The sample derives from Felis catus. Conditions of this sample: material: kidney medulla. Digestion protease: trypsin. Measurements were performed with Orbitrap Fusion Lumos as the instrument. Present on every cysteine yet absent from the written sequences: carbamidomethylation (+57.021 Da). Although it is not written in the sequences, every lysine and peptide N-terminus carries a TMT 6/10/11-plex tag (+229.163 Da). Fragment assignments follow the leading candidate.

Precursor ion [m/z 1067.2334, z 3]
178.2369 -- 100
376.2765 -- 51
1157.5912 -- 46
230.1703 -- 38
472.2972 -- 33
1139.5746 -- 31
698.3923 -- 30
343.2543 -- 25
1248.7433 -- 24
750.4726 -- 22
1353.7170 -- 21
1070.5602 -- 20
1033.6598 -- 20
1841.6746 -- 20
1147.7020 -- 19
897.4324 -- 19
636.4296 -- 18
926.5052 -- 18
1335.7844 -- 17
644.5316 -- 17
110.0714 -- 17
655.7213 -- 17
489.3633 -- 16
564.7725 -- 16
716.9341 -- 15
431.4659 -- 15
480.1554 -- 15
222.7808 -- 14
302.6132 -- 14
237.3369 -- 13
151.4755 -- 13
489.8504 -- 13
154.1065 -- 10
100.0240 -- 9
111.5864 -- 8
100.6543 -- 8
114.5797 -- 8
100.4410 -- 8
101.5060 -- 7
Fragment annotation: y1 +K 376.2765; y2 +I 489.3633; y3 +F 636.4296; y4 +N 750.4726; y7 +GLI 1033.6598; y8 +N 1147.7020; y9 +T 1248.7433; y10 +S 1335.7844; b1 +I 343.2543; b2 +E 472.2972; b4 +PE 698.3923; b6 +LD 926.5052; b8 +GS 1070.5602; b9 +S 1157.5912; b11 +PV 1353.7170; b9-18 1139.5746; imm. H 110.0714; cleaved tag 230.1703
Potential peptides:
- IEPELDGSSPVTSHDASTNGLINFIK (99%)
Formula: C135[13C]8H229N33[15N]2O47
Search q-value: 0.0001
Precursor neutral mass: 3198.678 Da
Residues whose order the peaks leave open: P3-E4, L5-D6, G7-S8, P10-V11, T12-A16, G20-I22